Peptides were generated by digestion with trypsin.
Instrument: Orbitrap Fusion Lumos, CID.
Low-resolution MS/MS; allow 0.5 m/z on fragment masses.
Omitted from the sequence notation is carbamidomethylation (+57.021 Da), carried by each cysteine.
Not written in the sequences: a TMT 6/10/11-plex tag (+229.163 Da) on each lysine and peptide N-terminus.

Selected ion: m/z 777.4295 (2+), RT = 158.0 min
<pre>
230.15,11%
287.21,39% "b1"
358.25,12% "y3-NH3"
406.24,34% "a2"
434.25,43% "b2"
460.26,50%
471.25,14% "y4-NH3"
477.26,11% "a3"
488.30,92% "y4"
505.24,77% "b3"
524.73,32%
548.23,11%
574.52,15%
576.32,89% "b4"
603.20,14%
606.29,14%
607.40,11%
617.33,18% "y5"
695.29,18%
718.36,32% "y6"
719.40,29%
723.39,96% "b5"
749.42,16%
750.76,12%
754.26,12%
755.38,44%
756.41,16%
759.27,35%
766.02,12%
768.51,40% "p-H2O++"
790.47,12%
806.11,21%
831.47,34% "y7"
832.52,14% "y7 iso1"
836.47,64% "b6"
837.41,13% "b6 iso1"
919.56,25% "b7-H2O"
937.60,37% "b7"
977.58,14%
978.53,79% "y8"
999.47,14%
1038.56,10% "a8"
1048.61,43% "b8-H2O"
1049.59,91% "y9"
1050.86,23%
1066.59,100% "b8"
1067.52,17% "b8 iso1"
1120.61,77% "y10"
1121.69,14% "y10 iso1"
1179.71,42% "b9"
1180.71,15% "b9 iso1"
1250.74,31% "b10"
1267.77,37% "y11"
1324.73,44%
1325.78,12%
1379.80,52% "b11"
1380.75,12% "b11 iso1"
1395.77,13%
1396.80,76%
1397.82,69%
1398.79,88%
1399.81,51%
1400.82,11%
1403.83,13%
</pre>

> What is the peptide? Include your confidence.
1) GFAAFLTELAER - 99%